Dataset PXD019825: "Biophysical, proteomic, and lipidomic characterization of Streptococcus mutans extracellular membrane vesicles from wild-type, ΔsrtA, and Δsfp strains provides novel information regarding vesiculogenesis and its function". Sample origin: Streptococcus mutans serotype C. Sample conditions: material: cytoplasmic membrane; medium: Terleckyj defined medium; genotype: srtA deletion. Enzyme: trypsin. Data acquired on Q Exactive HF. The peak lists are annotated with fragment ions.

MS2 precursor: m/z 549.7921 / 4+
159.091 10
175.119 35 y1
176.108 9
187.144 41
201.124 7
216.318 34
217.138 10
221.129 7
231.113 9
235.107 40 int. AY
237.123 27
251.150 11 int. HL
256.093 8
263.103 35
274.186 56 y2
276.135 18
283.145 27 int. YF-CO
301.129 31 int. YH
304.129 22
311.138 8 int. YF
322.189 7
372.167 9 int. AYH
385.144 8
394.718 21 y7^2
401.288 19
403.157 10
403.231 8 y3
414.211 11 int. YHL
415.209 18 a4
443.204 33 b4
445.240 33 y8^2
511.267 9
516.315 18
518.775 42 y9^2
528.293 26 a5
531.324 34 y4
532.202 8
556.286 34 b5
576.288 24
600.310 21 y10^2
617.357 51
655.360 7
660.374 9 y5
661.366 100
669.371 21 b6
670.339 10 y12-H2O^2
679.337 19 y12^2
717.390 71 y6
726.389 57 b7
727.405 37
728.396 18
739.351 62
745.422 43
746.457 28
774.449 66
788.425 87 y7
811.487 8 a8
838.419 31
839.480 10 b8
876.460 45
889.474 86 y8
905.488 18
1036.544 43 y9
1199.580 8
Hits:
1) AAYHLLGLGTYFTAGEKEVR, confident
Modifications: none; Molecular formula: C101H154N26O29; Intensity explained: 52%; Bond coverage: 15 of 19; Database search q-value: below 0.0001; Order taken from the database: A1-H4, G9-T10
Probable second peptide in the scan: RYVELIMQTDIIR/3 at m/z 550.64, with 401.288 [y3], 516.315 [y4], 617.357 [y5], 661.366 [b5], 745.422 [y6], 774.449 [b6], 876.460 [y7], 905.488 [b7]